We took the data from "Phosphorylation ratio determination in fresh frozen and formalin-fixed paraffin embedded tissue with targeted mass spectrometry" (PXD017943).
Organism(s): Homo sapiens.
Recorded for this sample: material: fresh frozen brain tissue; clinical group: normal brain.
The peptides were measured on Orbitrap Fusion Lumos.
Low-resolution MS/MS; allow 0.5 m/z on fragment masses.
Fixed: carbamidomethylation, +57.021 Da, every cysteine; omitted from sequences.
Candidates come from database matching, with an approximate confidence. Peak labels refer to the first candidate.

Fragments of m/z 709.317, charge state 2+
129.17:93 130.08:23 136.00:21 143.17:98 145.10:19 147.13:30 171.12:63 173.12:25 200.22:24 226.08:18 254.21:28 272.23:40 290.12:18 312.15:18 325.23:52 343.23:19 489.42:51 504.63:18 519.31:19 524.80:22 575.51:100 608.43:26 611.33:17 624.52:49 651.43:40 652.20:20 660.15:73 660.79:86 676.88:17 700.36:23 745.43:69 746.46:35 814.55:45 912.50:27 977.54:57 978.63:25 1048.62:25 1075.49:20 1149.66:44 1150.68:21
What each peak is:
147.13,y1
519.31,y4
745.43,y6
912.50,y7
1075.49,y8
624.52,y10^2
171.12,b2
272.23,b3
343.23,b4
129.17,y1-H2O
814.55,y7-H3PO4
977.54,y8-H3PO4
489.42,y8-H3PO4^2
1048.62,y9-H3PO4
524.80,y9-H3PO4^2
1149.66,y10-H3PO4
575.51,y10-H3PO4^2
254.21,b3-H2O
325.23,b4-H2O
143.17,a2
660.79,precursor-H3PO4^2
700.36,precursor-H2O^2
136.00,immonium Y
746.46,y6 13C
978.63,y8-H3PO4 13C
1150.68,y10-H3PO4 13C
Peptide matches:
* AVTAYS[Phospho]PEDEKK, 0.99
Molecular formula: C58H93N14O25P | Explained intensity: 77% | Bonds covered: 7 of 11 | From protein: Uncharacterized protein KIAA0513 (KIAA0513, O60268) | Position in protein: 274-285 | Order taken from the database: A1-V2, P7-E8, D9-K11